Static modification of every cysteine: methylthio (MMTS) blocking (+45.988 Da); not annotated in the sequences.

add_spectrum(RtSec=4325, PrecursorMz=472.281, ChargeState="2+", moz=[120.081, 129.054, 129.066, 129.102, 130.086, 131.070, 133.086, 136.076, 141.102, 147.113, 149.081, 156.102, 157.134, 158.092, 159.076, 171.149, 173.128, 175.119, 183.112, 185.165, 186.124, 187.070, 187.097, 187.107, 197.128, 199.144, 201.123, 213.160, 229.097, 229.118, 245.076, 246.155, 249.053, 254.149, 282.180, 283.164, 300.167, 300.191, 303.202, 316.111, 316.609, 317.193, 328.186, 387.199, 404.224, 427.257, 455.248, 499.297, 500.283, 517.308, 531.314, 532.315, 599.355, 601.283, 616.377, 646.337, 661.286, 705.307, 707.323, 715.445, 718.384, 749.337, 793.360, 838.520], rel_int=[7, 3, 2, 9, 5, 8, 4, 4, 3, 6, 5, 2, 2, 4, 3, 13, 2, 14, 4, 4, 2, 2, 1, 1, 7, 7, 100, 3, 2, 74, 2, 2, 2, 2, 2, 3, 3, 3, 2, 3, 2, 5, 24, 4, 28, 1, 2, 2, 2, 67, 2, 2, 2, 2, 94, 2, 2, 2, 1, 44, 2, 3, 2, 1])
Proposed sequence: DLVVLSAAR 99%
Mods: none
Formula: C41H74N12O13
Organism: Marchantia polymorpha
Observed mass: 942.547 Da
Order taken from the database: D1-L2
Annotation:
201.123: a2
616.377: y6
229.118: b2
517.308: y5
715.445: y7
404.224: y4
328.186: b3
175.119: y1
171.149: internal VV-CO
199.144: internal VV
317.193: y3
387.199: y4-NH3
185.165: internal LV-CO
158.092: y1-NH3
159.076: internal SA
213.160: internal LV
300.167: y3-NH3
300.191: a3
499.297: y5-H2O
246.155: y2
500.283: y5-NH3
599.355: y6-NH3
427.257: b4

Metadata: Species sampled: Marchantia polymorpha. Proteins were cut into peptides with trypsin. Recorded with HCD fragmentation (instrument: Orbitrap Exploris 480).